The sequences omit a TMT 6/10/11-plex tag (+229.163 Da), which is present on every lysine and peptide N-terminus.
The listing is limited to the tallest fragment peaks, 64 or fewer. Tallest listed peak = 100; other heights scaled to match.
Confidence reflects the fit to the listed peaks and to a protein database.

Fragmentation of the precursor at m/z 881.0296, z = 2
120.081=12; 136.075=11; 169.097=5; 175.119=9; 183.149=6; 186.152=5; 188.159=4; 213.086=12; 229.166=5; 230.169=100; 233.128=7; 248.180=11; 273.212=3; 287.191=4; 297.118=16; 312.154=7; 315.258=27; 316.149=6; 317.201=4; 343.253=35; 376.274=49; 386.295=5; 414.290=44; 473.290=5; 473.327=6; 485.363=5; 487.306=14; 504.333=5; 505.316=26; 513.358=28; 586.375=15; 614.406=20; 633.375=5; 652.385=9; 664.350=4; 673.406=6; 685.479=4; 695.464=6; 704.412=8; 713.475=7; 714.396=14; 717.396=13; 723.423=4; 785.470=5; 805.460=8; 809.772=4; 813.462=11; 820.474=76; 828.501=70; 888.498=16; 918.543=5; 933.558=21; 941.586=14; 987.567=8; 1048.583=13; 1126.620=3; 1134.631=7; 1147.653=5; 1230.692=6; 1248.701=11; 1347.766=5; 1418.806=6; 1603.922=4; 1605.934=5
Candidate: IAVTVDIPAFEK - very strong, 99%
Modifications: only the fixed ones; Elemental formula: C77[13C]8H139N15[15N]2O22; Precursor error: -2.5 ppm; Share of listed intensity explained: 71%; Backbone bonds with an ion: 11 of 11; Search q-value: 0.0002; Precursor neutral mass: 1760.045 Da; Order taken from the database: none
Fragment assignments: 376.274 is y1 | 505.316 is y2 | 652.385 is y3 | 723.423 is y4 | 820.474 is y5 | 933.558 is y6 | 1048.583 is y7 | 1147.653 is y8 | 1248.701 is y9 | 1347.766 is y10 | 1418.806 is y11 | 343.253 is b1 | 414.290 is b2 | 513.358 is b3 | 614.406 is b4 | 713.475 is b5 | 828.501 is b6 | 941.586 is b7 | 487.306 is y2-18 | 1230.692 is y9-18 | 695.464 is b5-18 | 315.258 is a1 | 386.295 is a2 | 485.363 is a3 | 685.479 is a5 | 169.097 is PA internal | 316.149 is TVD internal | 120.081 is imm(F) | 230.169 is cleaved tag

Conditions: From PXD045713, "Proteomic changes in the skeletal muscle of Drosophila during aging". Source species: Drosophila melanogaster. Sample details: run type: fraction series; strain: w1118; material: thorax (skeletal muscle), male; mixed conditions: age 1 week and 8 weeks; fraction: 2. The digestion used trypsin. Spectra from Orbitrap Fusion, fragmentation method HCD.